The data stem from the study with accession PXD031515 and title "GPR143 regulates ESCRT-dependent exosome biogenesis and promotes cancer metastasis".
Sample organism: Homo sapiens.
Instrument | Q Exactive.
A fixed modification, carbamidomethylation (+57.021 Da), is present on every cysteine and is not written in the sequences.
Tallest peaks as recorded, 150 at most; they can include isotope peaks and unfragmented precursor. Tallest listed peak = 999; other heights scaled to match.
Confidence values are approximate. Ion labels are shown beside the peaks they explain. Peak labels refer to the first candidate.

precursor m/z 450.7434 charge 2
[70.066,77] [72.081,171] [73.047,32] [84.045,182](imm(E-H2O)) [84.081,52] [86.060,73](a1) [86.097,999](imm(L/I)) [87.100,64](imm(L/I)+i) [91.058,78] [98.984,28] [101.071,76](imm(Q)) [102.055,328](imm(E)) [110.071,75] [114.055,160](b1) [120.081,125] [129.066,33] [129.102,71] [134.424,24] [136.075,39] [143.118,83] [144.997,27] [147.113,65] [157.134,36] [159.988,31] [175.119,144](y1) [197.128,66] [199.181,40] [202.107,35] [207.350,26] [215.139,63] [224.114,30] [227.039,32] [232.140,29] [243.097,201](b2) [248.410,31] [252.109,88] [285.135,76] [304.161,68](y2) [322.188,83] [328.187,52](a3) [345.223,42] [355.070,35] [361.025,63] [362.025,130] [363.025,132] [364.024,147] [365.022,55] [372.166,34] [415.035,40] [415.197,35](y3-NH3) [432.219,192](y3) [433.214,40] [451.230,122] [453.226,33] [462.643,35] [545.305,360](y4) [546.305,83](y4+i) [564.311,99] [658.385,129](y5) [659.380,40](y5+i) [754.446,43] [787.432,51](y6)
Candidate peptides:
  [Acetyl]-AEIIQER, probable
  [Acetyl]-AELLQER, unlikely
Error: +1.1 ppm
Backbone bonds with an ion: 6 of 6
Order not shown by the fragments: none